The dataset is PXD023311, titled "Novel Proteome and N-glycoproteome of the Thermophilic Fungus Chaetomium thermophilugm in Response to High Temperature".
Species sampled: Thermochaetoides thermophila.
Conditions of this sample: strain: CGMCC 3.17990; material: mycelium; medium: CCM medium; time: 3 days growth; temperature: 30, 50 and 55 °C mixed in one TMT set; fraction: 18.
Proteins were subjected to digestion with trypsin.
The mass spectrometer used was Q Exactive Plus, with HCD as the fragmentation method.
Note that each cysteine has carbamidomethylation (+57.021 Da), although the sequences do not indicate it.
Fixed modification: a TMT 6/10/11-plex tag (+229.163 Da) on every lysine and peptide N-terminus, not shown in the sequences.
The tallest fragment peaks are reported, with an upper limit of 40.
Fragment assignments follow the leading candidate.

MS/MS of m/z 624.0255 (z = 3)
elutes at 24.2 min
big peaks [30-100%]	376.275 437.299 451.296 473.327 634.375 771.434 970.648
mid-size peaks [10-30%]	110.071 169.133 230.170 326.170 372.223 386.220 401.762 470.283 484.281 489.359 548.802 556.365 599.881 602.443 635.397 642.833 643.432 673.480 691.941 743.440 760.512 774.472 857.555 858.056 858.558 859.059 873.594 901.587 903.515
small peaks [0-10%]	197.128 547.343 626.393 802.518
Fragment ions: y(1) 376.275 | y(2) 473.327 | y(4) 643.432 | y(5) 774.472 | y(6) 903.515 | b(3) 547.343 | b(4) 634.375 | b(5) 771.434 | b(5)++ 386.220 | b(7)++ 484.281 | b(8)++ 548.802 | b(10)++ 642.833 | a(5) 743.440 | int(PV-CO) 169.133 | int(PV) 197.128 | int(PVE) 326.170 | imm(H) 110.071 | whole tag 230.170
Potential peptides: {"LGFSHPVEMGLPK": 0.99}
Mods: only the fixed ones | Matched intensity: 52% | Bonds covered: 9 of 12 | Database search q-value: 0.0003 | Protein: Large ribosomal subunit protein uL6m (CTHT_0043460, G0S8U5) | Neutral mass: 1869.055 Da | Order not fixed by the main ion series: L1-F3, P6-V7
Probable second peptide in the scan: KQSVPLSALIK (3+), giving y(2) 489.359 | y(3) 602.443 | y(4) 673.480 | y(5) 760.512 | b(3) 802.518 | y(6) 873.594 | b(4) 901.587 | y(7) 970.648